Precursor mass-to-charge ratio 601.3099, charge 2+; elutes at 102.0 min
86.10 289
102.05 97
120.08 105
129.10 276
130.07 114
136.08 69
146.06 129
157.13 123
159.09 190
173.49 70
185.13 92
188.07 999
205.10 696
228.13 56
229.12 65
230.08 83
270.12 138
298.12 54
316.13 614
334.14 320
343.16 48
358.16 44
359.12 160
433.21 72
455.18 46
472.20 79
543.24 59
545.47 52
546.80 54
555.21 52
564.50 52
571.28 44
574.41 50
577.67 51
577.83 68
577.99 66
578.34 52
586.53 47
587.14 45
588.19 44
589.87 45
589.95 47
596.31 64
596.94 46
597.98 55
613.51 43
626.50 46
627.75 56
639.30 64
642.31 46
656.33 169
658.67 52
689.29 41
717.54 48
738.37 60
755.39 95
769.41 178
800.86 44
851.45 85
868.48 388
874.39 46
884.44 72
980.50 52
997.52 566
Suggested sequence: ALINDELVEW
Reliability: confident
PTMs: none | Molecular formula: C55H84N12O18 | Explained intensity: 55% | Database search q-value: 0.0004 | From protein: Signal transducer and activator of transcription 1-alpha/beta (STAT1, P42224) | Protein positions: 230-239 | Taxon: Homo sapiens | Neutral mass: 1200.605 Da | Residues the ladder does not order: A1-L2, I3-E6
Fragment matches: y1 205.10, y2-H2O 316.13, b9 997.52, b8 868.48, y2 334.14, imm L/I 86.10, imm W 159.09, b7 769.41, b6 656.33, internal NDE 359.12, a2 157.13, imm E 102.05, b2 185.13, b8-NH3 851.45, internal ND 230.08, internal INDE 472.20, y3 433.21, internal VE 229.12, b6-NH3 639.30, internal IN 228.13, b9-NH3 980.50, internal IND 343.16, internal DEL 358.16

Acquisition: The sample analysed here came from Homo sapiens. Recorded for this sample: run type: fraction series; strain: SK-N-MC expressing HLA-A*02:01; material: cells; health: Ewing sarcoma; treatment: interferon gamma; dose: 100 IU/mL; time: 24 h; extract: HLA class I peptides (bb7.2 immunoprecipitation); fraction: 3. Enzyme field: none; sample not digested. Fragmentation was carried out by HCD, with Orbitrap Fusion as the instrument.